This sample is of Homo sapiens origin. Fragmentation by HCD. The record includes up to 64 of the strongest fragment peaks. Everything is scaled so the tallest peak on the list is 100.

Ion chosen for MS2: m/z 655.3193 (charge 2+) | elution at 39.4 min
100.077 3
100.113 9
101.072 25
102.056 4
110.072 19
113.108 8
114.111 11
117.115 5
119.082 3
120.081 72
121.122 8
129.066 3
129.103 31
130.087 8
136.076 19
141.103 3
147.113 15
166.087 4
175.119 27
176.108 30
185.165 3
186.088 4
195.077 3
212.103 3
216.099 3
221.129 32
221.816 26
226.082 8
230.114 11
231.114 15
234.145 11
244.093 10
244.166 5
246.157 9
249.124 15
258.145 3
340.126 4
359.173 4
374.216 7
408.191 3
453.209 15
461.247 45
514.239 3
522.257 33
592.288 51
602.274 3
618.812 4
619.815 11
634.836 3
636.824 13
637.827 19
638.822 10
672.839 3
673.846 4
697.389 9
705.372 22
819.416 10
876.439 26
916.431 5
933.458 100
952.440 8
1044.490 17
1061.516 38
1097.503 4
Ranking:
1) FTQGGNLMSQAR	0.99
Precursor mass error: -0.3 ppm
Share of listed intensity explained: 61%
Observed mass: 1308.624 Da
What each peak is:
| m/z | ion |
|---|---|
| 101.072 | immonium Q |
| 120.081 | immonium F |
| 175.119 | y1 |
| 186.088 | internal-QG |
| 212.103 | internal-TQ-H2O |
| 216.099 | internal-SQ |
| 221.129 | a2 |
| 230.114 | internal-TQ |
| 231.114 | b2-H2O |
| 246.157 | y2 |
| 249.124 | b2 |
| 359.173 | b3-H2O |
| 374.216 | y3 |
| 461.247 | y4 |
| 522.257 | y10-H2O²⁺ |
| 592.288 | y5 |
| 705.372 | y6 |
| 819.416 | y7 |
| 876.439 | y8 |
| 916.431 | y9-NH3 |
| 933.458 | y9 |
| 1044.490 | y10-NH3 |
| 1061.516 | y10 |